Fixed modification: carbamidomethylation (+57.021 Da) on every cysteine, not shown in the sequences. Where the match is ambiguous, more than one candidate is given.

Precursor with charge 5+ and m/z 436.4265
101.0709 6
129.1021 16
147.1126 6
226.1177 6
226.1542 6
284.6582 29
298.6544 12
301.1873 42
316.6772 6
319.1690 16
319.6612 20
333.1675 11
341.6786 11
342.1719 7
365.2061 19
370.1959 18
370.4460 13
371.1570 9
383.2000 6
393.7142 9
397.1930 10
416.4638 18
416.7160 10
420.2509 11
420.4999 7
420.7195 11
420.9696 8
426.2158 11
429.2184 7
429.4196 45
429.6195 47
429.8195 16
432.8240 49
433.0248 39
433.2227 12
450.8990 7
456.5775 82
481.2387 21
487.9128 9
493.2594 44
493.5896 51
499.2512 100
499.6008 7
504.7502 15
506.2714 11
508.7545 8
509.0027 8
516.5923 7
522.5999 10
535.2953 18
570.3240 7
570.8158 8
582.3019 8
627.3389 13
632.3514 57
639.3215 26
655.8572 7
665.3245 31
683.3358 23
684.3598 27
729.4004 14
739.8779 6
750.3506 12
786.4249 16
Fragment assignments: 101.0709 = imm. Q, 129.1021 = y1-H2O, 147.1126 = y1, 226.1177 = internal-PQ, 226.1542 = b2, 298.6544 = b6 2+, 301.1873 = y3, 316.6772 = y6 2+, 333.1675 = b7-H2O 2+, 342.1719 = b7 2+, 365.2061 = y7 2+, 371.1570 = internal-PEGS, 393.7142 = y8 2+, 397.1930 = b8-H2O 2+, 432.8240 = precursor-H2O 5+, 433.0248 = precursor-NH3 5+, 433.2227 = precursor-NH3 5+ M+1, 456.5775 = y14 3+, 481.2387 = b5-H2O, 499.2512 = b5, 506.2714 = y10 2+, 535.2953 = y5, 570.3240 = y11 2+, 627.3389 = y12 2+, 632.3514 = y6, 655.8572 = y13 2+, 665.3245 = b7-H2O, 683.3358 = b7, 684.3598 = y14 2+, 729.4004 = y7, 739.8779 = y15-NH3 2+, 786.4249 = y8
Candidate: KPEGSPSQGGNKPQGPPPHPGK
Assignment confidence: 99%
Other candidates: none in contention
Modified residues: none
Mass error: -0.8 ppm
Bonds covered: 15 of 21
Measured neutral mass: 2177.096 Da
Order not fixed by the main ion series: K1-P2, E3-S5, P13-Q14, P18-H19, P20-G21

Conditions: The sample comes from Homo sapiens. Peptides were fragmented with HCD.